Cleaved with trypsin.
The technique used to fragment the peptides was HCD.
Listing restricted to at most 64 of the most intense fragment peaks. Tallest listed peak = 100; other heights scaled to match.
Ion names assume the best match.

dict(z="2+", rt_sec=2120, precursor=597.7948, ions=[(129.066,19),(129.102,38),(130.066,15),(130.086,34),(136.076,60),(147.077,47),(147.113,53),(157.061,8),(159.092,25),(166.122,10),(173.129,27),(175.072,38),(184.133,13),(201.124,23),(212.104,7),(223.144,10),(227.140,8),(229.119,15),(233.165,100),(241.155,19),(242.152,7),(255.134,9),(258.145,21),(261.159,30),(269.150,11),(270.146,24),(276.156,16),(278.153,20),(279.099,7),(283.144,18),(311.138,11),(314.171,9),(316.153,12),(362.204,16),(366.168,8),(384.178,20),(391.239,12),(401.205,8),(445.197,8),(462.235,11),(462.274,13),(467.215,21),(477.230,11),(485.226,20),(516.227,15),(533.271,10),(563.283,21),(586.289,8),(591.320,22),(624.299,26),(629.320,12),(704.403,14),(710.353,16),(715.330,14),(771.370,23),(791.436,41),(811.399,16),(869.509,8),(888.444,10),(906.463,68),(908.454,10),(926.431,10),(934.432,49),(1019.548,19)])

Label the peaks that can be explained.
y1 at 147.113; y3 at 362.204; y4 at 477.230; y5 at 624.299; y6 at 771.370; b2 at 261.159; b7 at 934.432; y1-H2O at 129.102; y1-NH3 at 130.086; a2 at 233.165; imm Y at 136.076

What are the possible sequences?
1. FIYFFDTNK - very strong, 99%

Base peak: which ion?
m/z 233.165: a2, the first 2 residues (FI), charge 1+, minus CO.

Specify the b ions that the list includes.
b2 and b7.